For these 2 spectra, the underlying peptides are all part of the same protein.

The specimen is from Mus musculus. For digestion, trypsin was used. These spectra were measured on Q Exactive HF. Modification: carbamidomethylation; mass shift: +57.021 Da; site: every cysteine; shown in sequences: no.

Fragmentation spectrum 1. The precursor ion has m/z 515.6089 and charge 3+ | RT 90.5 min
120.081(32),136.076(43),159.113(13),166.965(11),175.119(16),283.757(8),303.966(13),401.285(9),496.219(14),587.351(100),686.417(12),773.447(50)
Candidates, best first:
- YGFQYISVGELLR (near certain)
Fragment assignments:
ion	m/z
imm(F)	120.081
imm(Y)	136.076
y1	175.119
y3	401.285
b4	496.219
y5	587.351
y6	686.417
y7	773.447

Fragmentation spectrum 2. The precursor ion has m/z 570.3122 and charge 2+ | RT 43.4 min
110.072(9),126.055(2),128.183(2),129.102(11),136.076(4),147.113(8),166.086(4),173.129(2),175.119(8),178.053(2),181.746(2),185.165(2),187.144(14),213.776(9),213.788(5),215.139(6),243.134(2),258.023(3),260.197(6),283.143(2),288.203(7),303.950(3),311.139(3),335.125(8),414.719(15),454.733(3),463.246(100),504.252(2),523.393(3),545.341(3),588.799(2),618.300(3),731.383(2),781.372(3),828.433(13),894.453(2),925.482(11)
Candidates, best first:
- TLPPLNGGQSR (near certain)
Fragment assignments:
ion	m/z
y1	175.119
a2	187.144
b2	215.139
y8++	414.719
y9-NH3++	454.733
y9++	463.246
y5	504.252
y6	618.300
y7	731.383
y8	828.433
y9	925.482

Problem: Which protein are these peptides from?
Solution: Adenylate kinase isoenzyme 5 (Ak5, Q920P5).

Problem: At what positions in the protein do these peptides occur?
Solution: TLPPLNGGQSR (66-76), YGFQYISVGELLR (156-168).

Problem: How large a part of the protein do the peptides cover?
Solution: They cover 4% of the protein, 24 of its 562 residues.